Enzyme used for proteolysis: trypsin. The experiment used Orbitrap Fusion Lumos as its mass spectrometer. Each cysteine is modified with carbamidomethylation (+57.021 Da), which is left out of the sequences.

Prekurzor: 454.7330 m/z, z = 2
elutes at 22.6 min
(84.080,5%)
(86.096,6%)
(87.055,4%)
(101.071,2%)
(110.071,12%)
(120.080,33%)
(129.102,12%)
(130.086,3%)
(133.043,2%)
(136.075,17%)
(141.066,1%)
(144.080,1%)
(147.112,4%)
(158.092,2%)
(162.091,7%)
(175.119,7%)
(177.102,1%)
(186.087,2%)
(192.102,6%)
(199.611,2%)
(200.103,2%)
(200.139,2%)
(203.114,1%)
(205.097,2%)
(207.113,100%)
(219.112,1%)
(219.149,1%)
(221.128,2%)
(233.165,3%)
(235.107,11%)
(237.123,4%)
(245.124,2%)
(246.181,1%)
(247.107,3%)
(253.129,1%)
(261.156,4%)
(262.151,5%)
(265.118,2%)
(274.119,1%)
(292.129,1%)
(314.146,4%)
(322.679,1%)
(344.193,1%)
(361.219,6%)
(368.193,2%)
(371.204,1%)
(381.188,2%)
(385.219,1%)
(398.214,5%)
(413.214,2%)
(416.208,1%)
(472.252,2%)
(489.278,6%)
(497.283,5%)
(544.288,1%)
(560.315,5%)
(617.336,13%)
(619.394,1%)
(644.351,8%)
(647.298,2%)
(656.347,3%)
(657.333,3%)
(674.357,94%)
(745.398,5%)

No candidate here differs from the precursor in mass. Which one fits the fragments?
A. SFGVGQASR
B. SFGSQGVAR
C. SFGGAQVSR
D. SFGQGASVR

Chosen: C (SFGGAQVSR). Ion types: b and y; matched: 6 for A, 5 for B, 9 for C and 7 for D.

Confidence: very high, 99%
Fragment ions: {"101.071": "immonium Q", "120.080": "immonium F", "158.092": "y1-NH3", "175.119": "y1", "177.102": "internal FG-CO", "186.087": "internal GGA", "200.103": "internal AQ", "205.097": "internal FG", "207.113": "a2", "235.107": "b2", "245.124": "y2-NH3", "262.151": "y2", "274.119": "b3-H2O", "292.129": "b3", "314.146": "internal GGAQ", "344.193": "y3-NH3", "361.219": "y3", "472.252": "y4-NH3", "489.278": "y4", "560.315": "y5", "617.336": "y6", "656.347": "y7-H2O", "657.333": "y7-NH3", "674.357": "y7"}